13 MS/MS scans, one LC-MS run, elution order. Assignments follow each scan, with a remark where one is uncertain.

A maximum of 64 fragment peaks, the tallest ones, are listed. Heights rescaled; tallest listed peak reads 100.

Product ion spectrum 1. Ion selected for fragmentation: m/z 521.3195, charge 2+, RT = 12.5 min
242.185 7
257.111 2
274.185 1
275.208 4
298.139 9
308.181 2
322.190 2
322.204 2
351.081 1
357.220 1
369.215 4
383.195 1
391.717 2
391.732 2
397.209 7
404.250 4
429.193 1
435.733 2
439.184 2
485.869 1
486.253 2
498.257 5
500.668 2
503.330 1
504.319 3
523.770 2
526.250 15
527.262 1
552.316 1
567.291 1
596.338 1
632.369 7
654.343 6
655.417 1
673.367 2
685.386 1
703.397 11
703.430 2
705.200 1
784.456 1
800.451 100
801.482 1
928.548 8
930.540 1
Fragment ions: nothing assigned
Call: none found
Neutral mass: 1040.624 Da

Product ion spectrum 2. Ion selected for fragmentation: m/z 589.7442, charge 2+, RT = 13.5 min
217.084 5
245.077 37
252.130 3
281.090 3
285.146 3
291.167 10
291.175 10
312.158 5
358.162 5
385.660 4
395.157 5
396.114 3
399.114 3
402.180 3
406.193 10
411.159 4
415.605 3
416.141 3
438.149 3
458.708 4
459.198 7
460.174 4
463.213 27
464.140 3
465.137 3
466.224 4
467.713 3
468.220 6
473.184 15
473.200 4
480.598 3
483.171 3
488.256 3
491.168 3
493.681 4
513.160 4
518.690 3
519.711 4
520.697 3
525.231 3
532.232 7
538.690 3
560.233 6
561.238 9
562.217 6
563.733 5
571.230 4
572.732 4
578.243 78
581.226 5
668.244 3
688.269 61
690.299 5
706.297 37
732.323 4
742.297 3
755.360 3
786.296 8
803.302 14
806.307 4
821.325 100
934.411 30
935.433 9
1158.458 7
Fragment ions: nothing assigned
Call: none found
Neutral mass: 1177.474 Da
A peptide near this m/z would explain some peaks: DELDQNGDGSK (2+), giving 245.077: b2; 291.167: y3; 358.162: b3; 406.193: y4; 463.213: y5; 473.184: b4

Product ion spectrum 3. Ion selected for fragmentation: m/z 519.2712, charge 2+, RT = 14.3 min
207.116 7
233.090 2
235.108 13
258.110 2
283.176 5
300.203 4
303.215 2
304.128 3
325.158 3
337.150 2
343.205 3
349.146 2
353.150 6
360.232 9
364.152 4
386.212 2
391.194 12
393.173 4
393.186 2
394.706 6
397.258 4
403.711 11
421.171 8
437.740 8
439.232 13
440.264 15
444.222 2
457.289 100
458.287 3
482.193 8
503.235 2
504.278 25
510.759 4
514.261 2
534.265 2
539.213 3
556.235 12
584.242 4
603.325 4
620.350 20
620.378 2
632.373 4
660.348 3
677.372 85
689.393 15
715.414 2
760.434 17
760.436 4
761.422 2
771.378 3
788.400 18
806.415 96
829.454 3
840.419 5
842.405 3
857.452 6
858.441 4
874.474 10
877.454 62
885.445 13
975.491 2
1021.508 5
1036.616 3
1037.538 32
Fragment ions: nothing assigned
Call: no confident match
Neutral mass: 1036.528 Da

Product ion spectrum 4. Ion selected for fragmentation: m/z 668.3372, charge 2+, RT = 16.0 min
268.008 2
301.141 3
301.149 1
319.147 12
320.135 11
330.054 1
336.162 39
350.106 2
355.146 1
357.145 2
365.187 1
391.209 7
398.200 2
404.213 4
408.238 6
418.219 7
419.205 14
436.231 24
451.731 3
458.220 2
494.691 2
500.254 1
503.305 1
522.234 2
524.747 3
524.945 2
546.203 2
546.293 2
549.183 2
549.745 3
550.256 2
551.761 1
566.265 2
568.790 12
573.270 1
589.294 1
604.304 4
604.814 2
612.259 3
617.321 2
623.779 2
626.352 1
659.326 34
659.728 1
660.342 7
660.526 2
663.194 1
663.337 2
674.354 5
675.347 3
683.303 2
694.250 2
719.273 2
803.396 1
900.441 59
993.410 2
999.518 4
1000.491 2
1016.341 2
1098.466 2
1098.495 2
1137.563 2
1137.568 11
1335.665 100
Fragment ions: nothing assigned
Call: unknown
Neutral mass: 1334.660 Da

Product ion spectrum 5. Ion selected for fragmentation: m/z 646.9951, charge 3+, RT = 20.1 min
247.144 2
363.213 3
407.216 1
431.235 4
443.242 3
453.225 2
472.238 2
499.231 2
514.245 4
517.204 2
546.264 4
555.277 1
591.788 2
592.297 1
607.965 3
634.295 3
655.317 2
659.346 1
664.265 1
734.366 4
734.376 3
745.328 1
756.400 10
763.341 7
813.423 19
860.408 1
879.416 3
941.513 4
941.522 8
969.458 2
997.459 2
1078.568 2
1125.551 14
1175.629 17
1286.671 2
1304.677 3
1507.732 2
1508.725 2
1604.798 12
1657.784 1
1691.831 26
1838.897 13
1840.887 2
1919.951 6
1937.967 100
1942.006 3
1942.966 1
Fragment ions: nothing assigned
Call: none found
Neutral mass: 1937.963 Da
A peptide near this m/z would explain some peaks: VFSHYEPHKGPIDQQR (3+), giving 247.144: b2; 431.235: y3; 546.264: y4; 634.295: b5; 659.346: y5; 756.400: y6; 763.341: b6; 813.423: y7; 941.513: y8; 997.459: b8; 1125.551: b9; 1175.629: y10; 1304.677: y11; 1507.732: b13; 1604.798: y13; 1691.831: y14; 1838.897: y15

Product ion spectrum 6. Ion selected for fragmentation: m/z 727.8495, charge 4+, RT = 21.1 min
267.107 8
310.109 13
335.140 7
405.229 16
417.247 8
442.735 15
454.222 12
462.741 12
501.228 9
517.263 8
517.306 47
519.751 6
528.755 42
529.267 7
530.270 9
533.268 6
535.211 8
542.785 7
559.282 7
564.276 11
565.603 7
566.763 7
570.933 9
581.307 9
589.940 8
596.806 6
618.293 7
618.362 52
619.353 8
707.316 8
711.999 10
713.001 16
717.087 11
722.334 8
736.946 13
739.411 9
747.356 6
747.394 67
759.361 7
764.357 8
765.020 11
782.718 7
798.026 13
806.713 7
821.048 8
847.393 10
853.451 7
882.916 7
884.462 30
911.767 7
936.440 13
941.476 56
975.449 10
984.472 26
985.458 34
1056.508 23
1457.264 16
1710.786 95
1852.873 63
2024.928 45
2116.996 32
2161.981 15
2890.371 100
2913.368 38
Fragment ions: nothing assigned
Call: no peptide assigned
Neutral mass: 2907.369 Da
A peptide near this m/z would explain some peaks: SMNNVGRPTRPEAANDAANGHETLTGAR (4+), giving 517.306: y5; 759.361: b7; 884.462: y8; 941.476: y9; 1852.873: b18

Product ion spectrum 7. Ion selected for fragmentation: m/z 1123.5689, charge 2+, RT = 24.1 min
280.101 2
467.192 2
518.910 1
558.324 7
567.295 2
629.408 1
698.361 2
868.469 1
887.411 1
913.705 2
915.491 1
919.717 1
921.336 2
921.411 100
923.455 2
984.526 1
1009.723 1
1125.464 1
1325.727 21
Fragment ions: nothing assigned
Call: unidentified
Neutral mass: 2245.123 Da

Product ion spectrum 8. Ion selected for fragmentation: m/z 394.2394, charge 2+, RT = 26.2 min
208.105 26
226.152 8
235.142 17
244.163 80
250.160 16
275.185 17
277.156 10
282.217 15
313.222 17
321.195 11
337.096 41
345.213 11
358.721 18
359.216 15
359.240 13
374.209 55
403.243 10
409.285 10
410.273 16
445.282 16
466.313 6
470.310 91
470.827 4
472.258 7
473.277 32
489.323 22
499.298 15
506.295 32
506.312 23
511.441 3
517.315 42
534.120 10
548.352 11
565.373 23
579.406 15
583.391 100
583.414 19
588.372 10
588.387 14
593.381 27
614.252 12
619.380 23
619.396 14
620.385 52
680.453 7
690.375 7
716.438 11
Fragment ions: nothing assigned
Call: no reliable match
Neutral mass: 786.464 Da

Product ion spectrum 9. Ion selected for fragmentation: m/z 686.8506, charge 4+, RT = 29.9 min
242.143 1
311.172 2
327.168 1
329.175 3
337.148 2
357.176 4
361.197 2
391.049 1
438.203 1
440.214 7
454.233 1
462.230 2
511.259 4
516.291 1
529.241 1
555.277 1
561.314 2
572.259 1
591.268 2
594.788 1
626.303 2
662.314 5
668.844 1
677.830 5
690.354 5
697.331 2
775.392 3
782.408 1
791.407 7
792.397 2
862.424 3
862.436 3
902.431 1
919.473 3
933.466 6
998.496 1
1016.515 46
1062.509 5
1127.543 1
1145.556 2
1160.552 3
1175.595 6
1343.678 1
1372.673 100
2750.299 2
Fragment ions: nothing assigned
Call: unassigned
Neutral mass: 2743.373 Da

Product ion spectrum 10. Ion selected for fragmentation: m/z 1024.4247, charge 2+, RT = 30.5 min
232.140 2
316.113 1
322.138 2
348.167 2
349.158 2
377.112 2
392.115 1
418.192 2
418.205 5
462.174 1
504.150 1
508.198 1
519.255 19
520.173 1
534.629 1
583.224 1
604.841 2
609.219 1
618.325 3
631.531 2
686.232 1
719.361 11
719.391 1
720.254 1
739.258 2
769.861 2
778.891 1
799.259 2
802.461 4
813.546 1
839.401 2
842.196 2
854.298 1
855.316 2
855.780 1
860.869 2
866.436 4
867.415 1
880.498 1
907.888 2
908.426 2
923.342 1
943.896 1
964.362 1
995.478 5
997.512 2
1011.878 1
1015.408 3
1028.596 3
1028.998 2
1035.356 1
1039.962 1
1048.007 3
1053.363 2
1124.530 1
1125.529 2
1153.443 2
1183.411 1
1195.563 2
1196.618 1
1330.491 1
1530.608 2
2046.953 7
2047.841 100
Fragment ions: nothing assigned
Call: none found
Neutral mass: 2046.835 Da

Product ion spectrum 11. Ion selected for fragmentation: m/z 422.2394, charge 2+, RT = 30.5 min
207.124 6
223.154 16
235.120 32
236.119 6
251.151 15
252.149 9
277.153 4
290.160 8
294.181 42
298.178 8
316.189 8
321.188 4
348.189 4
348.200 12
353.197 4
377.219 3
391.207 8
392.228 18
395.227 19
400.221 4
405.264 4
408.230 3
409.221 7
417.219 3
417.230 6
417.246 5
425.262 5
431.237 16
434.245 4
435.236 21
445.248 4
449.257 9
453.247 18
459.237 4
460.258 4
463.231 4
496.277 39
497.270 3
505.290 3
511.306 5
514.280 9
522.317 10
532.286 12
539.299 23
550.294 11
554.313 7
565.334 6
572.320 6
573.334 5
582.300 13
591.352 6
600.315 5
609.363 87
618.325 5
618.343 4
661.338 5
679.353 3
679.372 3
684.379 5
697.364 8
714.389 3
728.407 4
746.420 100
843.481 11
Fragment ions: nothing assigned
Call: no peptide assigned
Neutral mass: 842.464 Da

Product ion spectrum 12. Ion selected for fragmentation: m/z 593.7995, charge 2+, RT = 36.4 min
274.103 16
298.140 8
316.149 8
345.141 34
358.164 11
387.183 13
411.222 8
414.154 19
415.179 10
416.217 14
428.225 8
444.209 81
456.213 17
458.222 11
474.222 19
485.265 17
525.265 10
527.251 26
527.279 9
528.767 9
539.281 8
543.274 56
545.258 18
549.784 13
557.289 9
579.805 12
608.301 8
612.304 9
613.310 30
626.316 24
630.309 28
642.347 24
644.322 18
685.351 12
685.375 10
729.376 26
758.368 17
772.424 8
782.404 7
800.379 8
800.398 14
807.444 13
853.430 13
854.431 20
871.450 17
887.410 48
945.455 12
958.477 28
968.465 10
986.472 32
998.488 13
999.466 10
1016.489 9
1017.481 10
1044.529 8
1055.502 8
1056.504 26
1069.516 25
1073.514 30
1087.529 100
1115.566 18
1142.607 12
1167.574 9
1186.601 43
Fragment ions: nothing assigned
Call: unidentified
Neutral mass: 1185.584 Da

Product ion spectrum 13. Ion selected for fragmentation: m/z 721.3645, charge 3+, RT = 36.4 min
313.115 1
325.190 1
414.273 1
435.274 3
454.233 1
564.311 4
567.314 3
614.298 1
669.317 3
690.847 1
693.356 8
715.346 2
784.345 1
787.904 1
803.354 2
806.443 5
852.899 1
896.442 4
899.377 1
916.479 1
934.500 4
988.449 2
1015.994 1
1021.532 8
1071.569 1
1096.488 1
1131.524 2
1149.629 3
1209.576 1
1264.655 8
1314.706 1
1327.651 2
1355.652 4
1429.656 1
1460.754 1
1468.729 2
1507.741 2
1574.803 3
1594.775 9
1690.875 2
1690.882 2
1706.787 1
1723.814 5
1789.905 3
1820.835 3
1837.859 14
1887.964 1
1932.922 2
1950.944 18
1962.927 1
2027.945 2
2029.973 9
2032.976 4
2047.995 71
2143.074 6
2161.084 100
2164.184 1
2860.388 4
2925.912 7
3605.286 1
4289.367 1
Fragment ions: nothing assigned
Call: no peptide assigned
Neutral mass: 2161.072 Da
A peptide near this m/z would explain some peaks: IPLNESQDDKSQIEEFIR (3+), giving 435.274: y3; 564.311: y4; 567.314: b5; 693.356: y5; 806.443: y6; 934.500: y7; 1021.532: y8; 1149.629: y9; 1264.655: y10; 1355.652: b12; 1468.729: b13; 1507.741: y12; 1594.775: y13; 1723.814: y14; 1837.859: y15; 1950.944: y16; 2047.995: y17

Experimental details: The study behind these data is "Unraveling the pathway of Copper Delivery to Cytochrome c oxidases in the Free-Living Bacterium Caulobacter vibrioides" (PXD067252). The sample was prepared from Caulobacter vibrioides NA1000. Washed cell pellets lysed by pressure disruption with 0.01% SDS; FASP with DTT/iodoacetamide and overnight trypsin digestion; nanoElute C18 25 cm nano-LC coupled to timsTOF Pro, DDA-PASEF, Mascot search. Proteins were proteolysed with trypsin. Spectra from timsTOF Pro.